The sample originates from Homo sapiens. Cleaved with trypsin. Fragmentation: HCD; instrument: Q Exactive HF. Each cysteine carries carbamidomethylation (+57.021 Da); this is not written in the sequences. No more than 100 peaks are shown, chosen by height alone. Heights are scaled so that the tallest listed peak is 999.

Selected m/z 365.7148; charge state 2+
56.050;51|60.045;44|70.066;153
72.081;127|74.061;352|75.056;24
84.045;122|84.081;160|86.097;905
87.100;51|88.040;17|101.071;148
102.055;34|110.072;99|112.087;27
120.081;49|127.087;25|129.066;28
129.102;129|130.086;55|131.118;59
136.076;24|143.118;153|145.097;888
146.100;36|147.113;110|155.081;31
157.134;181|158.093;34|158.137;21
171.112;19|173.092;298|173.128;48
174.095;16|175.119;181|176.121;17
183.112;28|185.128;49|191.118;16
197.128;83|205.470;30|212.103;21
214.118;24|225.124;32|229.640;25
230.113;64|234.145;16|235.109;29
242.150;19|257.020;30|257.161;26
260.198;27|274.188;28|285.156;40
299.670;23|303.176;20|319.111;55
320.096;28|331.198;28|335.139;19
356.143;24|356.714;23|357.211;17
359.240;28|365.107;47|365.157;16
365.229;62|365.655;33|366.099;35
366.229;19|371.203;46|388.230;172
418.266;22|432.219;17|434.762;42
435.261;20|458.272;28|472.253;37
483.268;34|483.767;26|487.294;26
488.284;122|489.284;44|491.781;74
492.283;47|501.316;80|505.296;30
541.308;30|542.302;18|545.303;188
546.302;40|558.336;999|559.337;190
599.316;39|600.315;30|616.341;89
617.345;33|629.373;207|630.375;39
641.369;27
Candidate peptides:
1. TAGINVR	almost certain, 99%
PTMs: none
Chemical formula: C30H55N11O10
Precursor mass error: +2.3 ppm
Backbone bonds with an ion: 6 of 6
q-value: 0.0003
Organism: Homo sapiens
Annotated peaks: 72.081 -> imm(V), 74.061 -> a(1), 86.097 -> imm(L/I), 87.100 -> imm(L/I) 13C, 101.071 -> int(AG-CO), 112.087 -> imm(R-NH3), 129.066 -> int(AG), 143.118 -> int(GI-CO), 145.097 -> a(2), 146.100 -> a(2) 13C, 155.081 -> b(2)-H2O, 158.093 -> y(1)-NH3, 171.112 -> int(GI), 173.092 -> b(2), 174.095 -> b(2) 13C, 175.119 -> y(1), 176.121 -> y(1) 13C, 212.103 -> b(3)-H2O, 214.118 -> int(NV), 230.113 -> b(3), 242.150 -> int(AGI), 257.161 -> y(2)-NH3, 274.188 -> y(2), 285.156 -> int(GIN), 371.203 -> y(3)-NH3, 388.230 -> y(3), 501.316 -> y(4), 541.308 -> y(5)-NH3, 558.336 -> y(5), 559.337 -> y(5) 13C, 629.373 -> y(6), 630.375 -> y(6) 13C